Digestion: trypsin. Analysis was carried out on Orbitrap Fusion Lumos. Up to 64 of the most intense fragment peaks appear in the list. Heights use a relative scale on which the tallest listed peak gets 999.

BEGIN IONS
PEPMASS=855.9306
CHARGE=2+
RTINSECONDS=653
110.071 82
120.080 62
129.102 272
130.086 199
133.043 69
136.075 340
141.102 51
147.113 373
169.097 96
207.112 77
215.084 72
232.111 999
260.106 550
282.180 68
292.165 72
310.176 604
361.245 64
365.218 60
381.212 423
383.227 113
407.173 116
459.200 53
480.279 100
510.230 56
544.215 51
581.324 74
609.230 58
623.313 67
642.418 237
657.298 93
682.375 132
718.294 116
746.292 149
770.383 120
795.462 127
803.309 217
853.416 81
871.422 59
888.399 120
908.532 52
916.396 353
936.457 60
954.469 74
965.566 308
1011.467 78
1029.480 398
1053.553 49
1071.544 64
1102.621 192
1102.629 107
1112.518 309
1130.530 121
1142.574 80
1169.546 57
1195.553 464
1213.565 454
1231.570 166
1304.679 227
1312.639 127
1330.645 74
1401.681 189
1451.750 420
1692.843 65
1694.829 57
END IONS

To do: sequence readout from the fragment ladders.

Neutral mass 1709.847 Da (precursor m/z 855.9306, 2+).

Reading from the C-terminal end, the y series starts at water plus a proton (19.018):
y1 147.113: +128.095 = K
y2 310.176: +163.063 = Y
y3 381.212: +71.036 = A
y4 480.279: +99.067 = V
y5 581.324: +101.045 = T
y6 682.375: +101.051 = T
y7 795.462: +113.087 = L/I
y9 965.566: +170.104 = a mass that would fit A + V, or G + L/I
y10 1102.629: +137.063 = H
y12 1304.679: +202.050 = a mass that would fit D + S
y13 1451.750: +147.071 = F
Remainder from the last y ion to MH+: 259.10 = a mass that would fit C(+57.02) + V, or M + Q

b ladder (N-terminus first), start = proton (1.007):
b2 260.106: +259.099 = a mass that would fit C(+57.02) + V, or M + Q
b3 407.173: +147.067 = F
b5 609.230: +202.057 = a mass that would fit D + S
b6 746.292: +137.062 = H
b7 803.309: +57.017 = G
b8 916.396: +113.087 = L/I
b9 1029.480: +113.084 = L/I
b10 1130.530: +101.050 = T
b11 1231.570: +101.040 = T
b12 1330.645: +99.075 = V
b13 1401.681: +71.036 = A
Beyond the last b ion, up to the whole peptide (MH+, less water): 291.16 = a mass that would fit K + Y

Partial sequence: [259.099 Da]F[202.057 Da]HGLLTTVAYK. L is written for L/I.

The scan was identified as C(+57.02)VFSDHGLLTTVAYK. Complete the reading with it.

- C(+57.02)V: calculated 259.099, observed 259.099
- SD: calculated 202.059, observed 202.057
Peptide mass: 1709.845 Da (calculated).

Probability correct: 0.99
Peaks accounted for:
  110.071 imm H
  120.080 imm F
  129.102 y1-H2O
  130.086 y1-NH3
  133.043 a1
  136.075 imm Y
  147.113 y1
  232.111 a2
  260.106 b2
  292.165 y2-H2O
  310.176 y2
  381.212 y3
  407.173 b3
  480.279 y4
  581.324 y5
  609.230 b5
  682.375 y6
  718.294 a6
  746.292 b6
  795.462 y7
  803.309 b7
  888.399 a8
  916.396 b8
  965.566 y9
  1011.467 b9-H2O
  1029.480 b9
  1102.629 y10
  1112.518 b10-H2O
  1130.530 b10
  1213.565 b11-H2O
  1231.570 b11
  1304.679 y12
  1312.639 b12-H2O
  1330.645 b12
  1401.681 b13
  1451.750 y13